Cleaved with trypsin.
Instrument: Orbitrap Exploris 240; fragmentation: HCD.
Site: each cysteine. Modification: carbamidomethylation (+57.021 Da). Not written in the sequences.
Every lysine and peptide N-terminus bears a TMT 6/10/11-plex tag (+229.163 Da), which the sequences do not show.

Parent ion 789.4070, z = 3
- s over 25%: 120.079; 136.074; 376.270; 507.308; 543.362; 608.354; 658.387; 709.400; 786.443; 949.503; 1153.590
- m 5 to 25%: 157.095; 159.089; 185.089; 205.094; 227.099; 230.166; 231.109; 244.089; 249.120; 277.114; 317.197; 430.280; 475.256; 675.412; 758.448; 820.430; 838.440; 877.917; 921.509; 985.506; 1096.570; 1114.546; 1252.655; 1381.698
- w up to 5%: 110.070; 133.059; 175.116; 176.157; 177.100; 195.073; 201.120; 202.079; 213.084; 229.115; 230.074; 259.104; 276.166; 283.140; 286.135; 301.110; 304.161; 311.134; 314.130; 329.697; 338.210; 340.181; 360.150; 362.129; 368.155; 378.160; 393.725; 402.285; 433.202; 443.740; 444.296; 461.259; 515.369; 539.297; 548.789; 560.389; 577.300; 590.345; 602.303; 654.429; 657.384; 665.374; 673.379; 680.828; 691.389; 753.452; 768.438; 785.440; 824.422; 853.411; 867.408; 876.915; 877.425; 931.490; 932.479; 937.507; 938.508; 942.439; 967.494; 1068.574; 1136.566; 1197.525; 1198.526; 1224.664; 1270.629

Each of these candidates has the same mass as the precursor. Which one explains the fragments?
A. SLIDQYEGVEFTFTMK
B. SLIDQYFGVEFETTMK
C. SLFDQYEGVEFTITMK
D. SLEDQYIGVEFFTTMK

B, namely SLIDQYFGVEFETTMK.

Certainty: 0.99
What each peak is: imm F = 120.079, imm Y = 136.074, int GV = 157.095, int FG-CO = 177.100, int ID-CO = 201.120, int FG = 205.094, int ID = 229.115, tag ion = 230.166, int DQ = 244.089, int EF-CO = 249.120, int EF-H2O = 259.104, int EF = 277.114, int YF-CO = 283.140, int GVE = 286.135, int FGV = 304.161, int YF = 311.134, b1 = 317.197, int FET-H2O = 360.150, int YFG = 368.155, y1 = 376.270, int FET = 378.160, a2 = 402.285, b2 = 430.280, int FGVE = 433.202, y2 = 507.308, a3 = 515.369, b3 = 543.362, y3-H2O = 590.345, y3 = 608.354, b4 = 658.387, y4-H2O = 691.389, y4 = 709.400, a5 = 758.448, b5-H2O = 768.438, b5 = 786.443, y5-H2O = 820.430, y5 = 838.440, a6 = 921.509, b6-H2O = 931.490, b6-NH3 = 932.479, b6 = 949.503, y6-H2O = 967.494, y6 = 985.506, a7 = 1068.574, b7 = 1096.570, y7 = 1114.546, b8-NH3 = 1136.566, b8 = 1153.590, a9 = 1224.664, b9 = 1252.655, y9 = 1270.629, b10 = 1381.698